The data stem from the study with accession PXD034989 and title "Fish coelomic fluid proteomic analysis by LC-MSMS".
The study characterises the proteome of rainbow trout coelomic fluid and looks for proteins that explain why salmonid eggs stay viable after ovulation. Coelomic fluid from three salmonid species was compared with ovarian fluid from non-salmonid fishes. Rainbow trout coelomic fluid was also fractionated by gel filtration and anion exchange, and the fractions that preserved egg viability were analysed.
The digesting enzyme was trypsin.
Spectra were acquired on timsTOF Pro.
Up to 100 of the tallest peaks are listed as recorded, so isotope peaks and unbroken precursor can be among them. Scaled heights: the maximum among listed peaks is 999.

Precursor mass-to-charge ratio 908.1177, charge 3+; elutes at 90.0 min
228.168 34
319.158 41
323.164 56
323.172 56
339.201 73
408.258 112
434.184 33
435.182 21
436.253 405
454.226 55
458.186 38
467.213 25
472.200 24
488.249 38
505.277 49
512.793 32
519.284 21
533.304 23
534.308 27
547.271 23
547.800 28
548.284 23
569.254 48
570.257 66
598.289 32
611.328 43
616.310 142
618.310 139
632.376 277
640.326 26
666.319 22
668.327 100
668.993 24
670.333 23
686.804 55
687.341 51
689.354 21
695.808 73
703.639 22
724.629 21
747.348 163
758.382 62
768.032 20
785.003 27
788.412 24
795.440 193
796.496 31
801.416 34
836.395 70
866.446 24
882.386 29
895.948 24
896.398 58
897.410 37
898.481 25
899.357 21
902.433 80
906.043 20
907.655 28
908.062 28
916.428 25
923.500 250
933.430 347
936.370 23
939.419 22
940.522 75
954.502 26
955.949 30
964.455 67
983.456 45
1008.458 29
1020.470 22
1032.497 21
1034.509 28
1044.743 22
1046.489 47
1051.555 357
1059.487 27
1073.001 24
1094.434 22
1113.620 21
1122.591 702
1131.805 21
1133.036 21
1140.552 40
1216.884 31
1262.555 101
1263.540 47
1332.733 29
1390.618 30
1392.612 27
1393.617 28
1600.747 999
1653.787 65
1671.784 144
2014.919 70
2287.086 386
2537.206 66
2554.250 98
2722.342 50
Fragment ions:
m/z 319.158: y3
m/z 434.184: y4
m/z 547.271: y5
m/z 618.310: y6
m/z 747.348: y7
m/z 933.430: y8
m/z 467.213: y8(2+)
m/z 1032.497: y9
m/z 1262.555: y11
m/z 1390.618: y12
m/z 695.808: y12(2+)
m/z 1600.747: y14
m/z 1671.784: y15
m/z 836.395: y15(2+)
m/z 964.455: y17(2+)
m/z 2287.086: y20
m/z 2554.250: y23
m/z 323.172: b4
m/z 436.253: b5
m/z 533.304: b6
m/z 632.376: b7
m/z 795.440: b8
m/z 923.500: b9
m/z 1051.555: b10
m/z 1122.591: b11
m/z 1332.733: b13
m/z 686.804: y12-18(2+)
m/z 1653.787: y15-18
m/z 955.949: y17-17(2+)
m/z 2537.206: y23-17
m/z 408.258: a5
m/z 902.433: parent-17(3+)
m/z 2722.342: parent
m/z 339.201: internal-PLQ
m/z 454.226: internal-PLQD
m/z 458.186: internal-QDDV
m/z 472.200: internal-LQDD
m/z 488.249: internal-PVYQ
m/z 569.254: internal-PLQDD
m/z 616.310: internal-PVYQQ
m/z 668.327: internal-PLQDDV
m/z 687.341: internal-PVYQQA
Proposed peptide: APPGIPVYQQAPLQDDVWEALDGDK [0.99]
Elemental formula: C123H184N30O40
Mass error: +1.0 ppm
Bond coverage: 18 of 24
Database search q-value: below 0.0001
Measured neutral mass: 2721.331 Da